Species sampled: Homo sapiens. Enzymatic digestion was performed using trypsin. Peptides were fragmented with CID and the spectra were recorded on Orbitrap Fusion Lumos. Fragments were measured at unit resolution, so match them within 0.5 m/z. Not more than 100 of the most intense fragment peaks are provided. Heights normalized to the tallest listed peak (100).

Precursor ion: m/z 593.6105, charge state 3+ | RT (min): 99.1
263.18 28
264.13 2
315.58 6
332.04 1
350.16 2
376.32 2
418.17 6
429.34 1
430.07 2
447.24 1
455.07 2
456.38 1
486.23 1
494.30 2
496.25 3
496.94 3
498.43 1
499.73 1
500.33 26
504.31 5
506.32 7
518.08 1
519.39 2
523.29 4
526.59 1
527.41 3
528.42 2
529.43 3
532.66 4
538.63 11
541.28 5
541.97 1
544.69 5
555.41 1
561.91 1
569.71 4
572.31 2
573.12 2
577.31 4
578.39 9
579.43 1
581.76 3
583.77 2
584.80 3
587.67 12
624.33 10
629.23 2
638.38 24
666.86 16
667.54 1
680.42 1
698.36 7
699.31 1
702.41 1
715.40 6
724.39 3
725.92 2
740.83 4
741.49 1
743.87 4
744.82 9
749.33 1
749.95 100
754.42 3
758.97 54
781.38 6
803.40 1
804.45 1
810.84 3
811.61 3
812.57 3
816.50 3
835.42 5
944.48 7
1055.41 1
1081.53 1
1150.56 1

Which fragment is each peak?
749.95 b(12)-H2O 2+, 758.97 b(12) 2+, 263.18 y(2), 638.38 b(9) 2+, 666.86 b(10) 2+, 587.67 p-H2O 3+, 538.63 b(13) 3+, 624.33 y(6)-NH3, 944.48 b(6), 698.36 y(7), 781.38 b(5), 715.40 b(11) 2+, 835.42 y(8), 541.28 b(7) 2+, 504.31 y(5), 577.31 b(3), 569.71 b(8) 2+, 724.39 b(4), 350.16 y(3), 699.31 y(7) iso1

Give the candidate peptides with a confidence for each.
* [TMT6plex]-ESMFGYHGHGPSPF (99%)

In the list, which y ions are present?
y2, y3, y5, y7 and y8.

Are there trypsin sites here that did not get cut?
No missed sites.